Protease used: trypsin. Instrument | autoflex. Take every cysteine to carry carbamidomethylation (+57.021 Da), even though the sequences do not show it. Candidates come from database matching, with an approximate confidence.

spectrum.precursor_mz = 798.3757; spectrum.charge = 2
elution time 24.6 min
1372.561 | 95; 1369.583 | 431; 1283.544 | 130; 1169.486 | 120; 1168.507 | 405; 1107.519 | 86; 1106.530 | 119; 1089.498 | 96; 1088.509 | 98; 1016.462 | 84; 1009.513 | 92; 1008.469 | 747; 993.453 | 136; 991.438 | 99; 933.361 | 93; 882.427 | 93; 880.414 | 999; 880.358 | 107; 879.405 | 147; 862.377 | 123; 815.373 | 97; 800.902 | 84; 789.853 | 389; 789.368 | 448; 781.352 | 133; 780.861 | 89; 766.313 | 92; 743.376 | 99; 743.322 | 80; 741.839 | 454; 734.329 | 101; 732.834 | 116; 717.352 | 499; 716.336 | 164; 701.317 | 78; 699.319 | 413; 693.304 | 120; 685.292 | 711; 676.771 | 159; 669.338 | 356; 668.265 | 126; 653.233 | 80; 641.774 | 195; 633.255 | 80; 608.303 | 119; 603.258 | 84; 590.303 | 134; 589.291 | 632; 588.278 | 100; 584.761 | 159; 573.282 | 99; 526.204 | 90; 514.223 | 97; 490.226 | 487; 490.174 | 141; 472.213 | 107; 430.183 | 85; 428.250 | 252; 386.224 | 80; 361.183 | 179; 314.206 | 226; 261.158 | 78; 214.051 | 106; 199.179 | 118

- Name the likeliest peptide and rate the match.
  ILSNCQYQVEEGR, probability 0.99

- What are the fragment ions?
  199.179: a2, 314.206: b3, 361.183: y3, 428.250: b4, 472.213: y4-H2O, 490.174: int SNCQ, 490.226: y4, 584.761: y9++, 588.278: b5, 589.291: y5, 633.255: y10-NH3++, 641.774: y10++, 676.771: y11-NH3++, 685.292: y11++, 699.319: b6-NH3, 716.336: b6, 717.352: y6, 732.834: y12-H2O++, 741.839: y12++, 789.368: precursor-H2O++, 789.853: precursor-NH3++, 862.377: b7-NH3, 879.405: b7, 880.414: y7, 991.438: y8-NH3, 1008.469: y8, 1088.509: b9-H2O, 1089.498: b9-NH3, 1106.530: b9, 1168.507: y9, 1369.583: y11